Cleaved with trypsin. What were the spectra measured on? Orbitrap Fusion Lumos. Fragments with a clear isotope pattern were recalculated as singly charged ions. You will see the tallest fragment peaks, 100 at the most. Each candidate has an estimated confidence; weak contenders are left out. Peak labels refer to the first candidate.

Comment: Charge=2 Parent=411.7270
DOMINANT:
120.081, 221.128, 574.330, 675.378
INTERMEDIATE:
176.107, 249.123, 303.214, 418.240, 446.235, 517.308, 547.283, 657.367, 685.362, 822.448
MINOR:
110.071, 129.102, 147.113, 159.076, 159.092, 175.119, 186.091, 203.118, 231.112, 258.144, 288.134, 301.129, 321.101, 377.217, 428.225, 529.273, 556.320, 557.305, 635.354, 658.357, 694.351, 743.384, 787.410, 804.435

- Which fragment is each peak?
  y1 147.113 | y2 303.214 | y3 418.240 | y4 517.308 | y5 574.330 | y6 675.378 | b2 249.123 | y1-H2O 129.102 | y5-H2O 556.320 | y5-NH3 557.305 | y6-H2O 657.367 | y6-NH3 658.357 | b2-H2O 231.112 | b3-H2O 288.134 | a2 221.128 | parent 822.448 | int. TG 159.076 | int. TGV 258.144 | int. GVDR 428.225 | imm F 120.081

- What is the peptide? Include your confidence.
  FTGVDRK - 99%

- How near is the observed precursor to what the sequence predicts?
  Calculated m/z 411.7271 implies an error of -0.1 ppm.

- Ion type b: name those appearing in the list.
  b2.

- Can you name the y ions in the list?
  y1, y2, y3, y4, y5 and y6.